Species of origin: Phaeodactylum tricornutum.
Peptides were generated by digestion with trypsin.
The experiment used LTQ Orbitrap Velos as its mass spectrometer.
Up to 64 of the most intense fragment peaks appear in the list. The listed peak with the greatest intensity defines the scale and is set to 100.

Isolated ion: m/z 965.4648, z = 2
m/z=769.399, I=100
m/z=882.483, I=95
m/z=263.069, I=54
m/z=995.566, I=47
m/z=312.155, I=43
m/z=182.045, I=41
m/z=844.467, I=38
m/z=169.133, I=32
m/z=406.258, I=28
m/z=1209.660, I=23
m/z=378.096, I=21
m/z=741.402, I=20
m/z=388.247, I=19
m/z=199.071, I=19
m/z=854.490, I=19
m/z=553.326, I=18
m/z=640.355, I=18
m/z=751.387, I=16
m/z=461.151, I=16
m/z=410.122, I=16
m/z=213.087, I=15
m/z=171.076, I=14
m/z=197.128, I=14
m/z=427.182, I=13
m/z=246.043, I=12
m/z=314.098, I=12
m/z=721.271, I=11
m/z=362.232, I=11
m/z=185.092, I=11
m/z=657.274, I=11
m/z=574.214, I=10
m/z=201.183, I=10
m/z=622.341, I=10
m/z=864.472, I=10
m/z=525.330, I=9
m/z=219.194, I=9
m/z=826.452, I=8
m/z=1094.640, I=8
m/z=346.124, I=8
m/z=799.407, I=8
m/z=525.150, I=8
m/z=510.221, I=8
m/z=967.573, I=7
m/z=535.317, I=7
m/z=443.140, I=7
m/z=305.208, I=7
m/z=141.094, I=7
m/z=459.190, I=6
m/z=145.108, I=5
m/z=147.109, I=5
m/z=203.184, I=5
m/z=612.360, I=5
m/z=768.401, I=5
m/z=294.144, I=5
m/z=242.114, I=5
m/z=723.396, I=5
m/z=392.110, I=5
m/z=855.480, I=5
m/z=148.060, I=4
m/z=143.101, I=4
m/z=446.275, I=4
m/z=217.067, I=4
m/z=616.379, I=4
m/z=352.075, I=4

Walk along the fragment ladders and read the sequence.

The precursor m/z of 965.4648 at charge 2+ translates to a neutral mass of 1928.915 Da.

Series: y; read from: C-terminus; start: water plus a proton (19.018):
y1 148.060: +129.042 = E
y3 410.122: +262.062 = possibly D + M(+15.99), or M + M
y4 525.150: +115.028 = D
y6 721.271: +196.121 = possibly P + V
Mass difference, last y ion to MH+: 1208.65 = a gap, not read here

b-ion ladder, read starting at the N-terminus, from a single proton (1.007):
b1 406.258: +405.251 = T with the terminal +304.21
b2 553.326: +147.068 = F
b3 640.355: +87.029 = S
b4 769.399: +129.044 = E
b5 882.483: +113.084 = L/I
b6 995.566: +113.083 = L/I
b7 1094.640: +99.074 = V
b8 1209.660: +115.020 = D

Putting the steps together: (itraq8)-TFSELLVD[gap 196.121]D[gap 262.062]E. This is not a full sequence. Mass does not tell L from I, so L stands for either.

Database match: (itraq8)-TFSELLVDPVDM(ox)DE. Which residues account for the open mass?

196.121: PV, 196.121 by calculation
262.062: M(ox)D, 262.062 by calculation
The peptide's calculated mass is 1928.923 Da.

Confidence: 99%
Identified fragments: 148.060 is y1, 169.133 is internal-PV-CO, 185.092 is internal-DP-CO, 197.128 is internal-PV, 213.087 is internal-DP, 263.069 is internal-DM(ox), 312.155 is internal-VDP, 346.124 is y3-CH4SO, 378.096 is internal-DM(ox)D, 392.110 is y3-H2O, 406.258 is b1, 410.122 is y3, 427.182 is internal-DPVD, 459.190 is internal-PVDM(ox), 461.151 is y4-CH4SO, 525.150 is y4, 525.330 is a2, 535.317 is b2-H2O, 553.326 is b2, 574.214 is internal-PVDM(ox)D, 612.360 is a3, 622.341 is b3-H2O, 640.355 is b3, 657.274 is y6-CH4SO, 721.271 is y6, 741.402 is a4, 751.387 is b4-H2O, 769.399 is b4, 854.490 is a5, 864.472 is b5-H2O, 882.483 is b5, 967.573 is a6, 995.566 is b6, 1094.640 is b7, 1209.660 is b8